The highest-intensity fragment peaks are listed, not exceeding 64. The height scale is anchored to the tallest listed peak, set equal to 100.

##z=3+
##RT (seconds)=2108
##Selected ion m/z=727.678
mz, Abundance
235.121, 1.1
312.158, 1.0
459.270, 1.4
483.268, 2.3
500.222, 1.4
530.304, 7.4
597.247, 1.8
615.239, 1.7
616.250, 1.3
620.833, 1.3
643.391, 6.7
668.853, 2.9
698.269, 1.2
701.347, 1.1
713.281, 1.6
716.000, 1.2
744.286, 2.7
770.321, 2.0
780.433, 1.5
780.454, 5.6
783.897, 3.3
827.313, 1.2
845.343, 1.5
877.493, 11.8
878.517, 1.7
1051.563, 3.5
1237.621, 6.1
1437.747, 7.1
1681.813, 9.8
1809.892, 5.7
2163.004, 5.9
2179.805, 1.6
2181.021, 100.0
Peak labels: y4 at 459.270, y5 +A at 530.304, y6 +I at 643.391, y7 +H at 780.454, y8 +P at 877.493, y10 +SS at 1051.563, y12 +GE at 1237.621, y13++ +V at 668.853, y14 +T at 1437.747, y15++ +E at 783.897, y16 +D at 1681.813, y17 +K at 1809.892, b4 at 500.222, b5 +D at 615.239, b6 +E at 744.286, b7 +T at 845.343, b7-H2O at 827.313, precursor at 2181.021
Top hit: [Gln->pyro-Glu]-QMEKDETVGESSPHIANIGR
Estimated confidence: 99%
Lower-ranked matches: nothing close
Mods: cyclisation to pyroglutamate on the N-terminus | Chemical formula: C90H145N27O34S | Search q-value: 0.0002 | Order taken from the database: Q1-E3, G9-E10, N17-R20

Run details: Digestion: trypsin. Measurements were performed with timsTOF Pro as the instrument.